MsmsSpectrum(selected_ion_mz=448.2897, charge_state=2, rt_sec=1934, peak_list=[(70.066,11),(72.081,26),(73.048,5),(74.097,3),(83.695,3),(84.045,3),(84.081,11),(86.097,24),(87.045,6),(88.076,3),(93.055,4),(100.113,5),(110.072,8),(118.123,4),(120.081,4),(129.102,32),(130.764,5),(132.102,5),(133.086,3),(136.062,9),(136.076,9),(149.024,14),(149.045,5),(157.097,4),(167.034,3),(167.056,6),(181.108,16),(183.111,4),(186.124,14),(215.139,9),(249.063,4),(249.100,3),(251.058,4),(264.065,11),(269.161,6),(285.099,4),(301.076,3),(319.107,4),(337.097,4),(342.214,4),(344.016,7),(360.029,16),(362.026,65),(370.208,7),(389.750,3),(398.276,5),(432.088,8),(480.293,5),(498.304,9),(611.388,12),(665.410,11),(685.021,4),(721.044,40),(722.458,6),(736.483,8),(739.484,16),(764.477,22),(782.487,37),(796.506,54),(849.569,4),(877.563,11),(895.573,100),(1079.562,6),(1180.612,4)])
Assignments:
m/z 72.081: immonium V
m/z 84.081: immonium K-17
m/z 86.097: immonium L/I
m/z 110.072: immonium H
m/z 129.102: a2
m/z 132.102: y1
m/z 157.097: b2
m/z 269.161: y2
m/z 370.208: y3
m/z 389.750: y7-18^2+
m/z 398.276: b4
m/z 480.293: y4-18
m/z 498.304: y4
m/z 611.388: y5
m/z 722.458: y6-17
m/z 736.483: a7
m/z 739.484: y6
m/z 764.477: b7
m/z 796.506: y7
m/z 895.573: precursor
Sequence: VGKLKTHL
Est. probability: 99%
Formula: C41H74N12O10
Calculated monoisotopic mass: 894.5651 Da
Bonds covered: 7 of 7
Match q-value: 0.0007
Order not fixed by the main ion series: none

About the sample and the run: Organism: Homo sapiens. Sample conditions: material: lung tumor tissue; clinical group: non-small cell lung carcinoma; extract: MHC class I immunoprecipitation (W6/32), eluted peptides. No protease step here; the peptides were measured undigested. Recorded on orbitrap.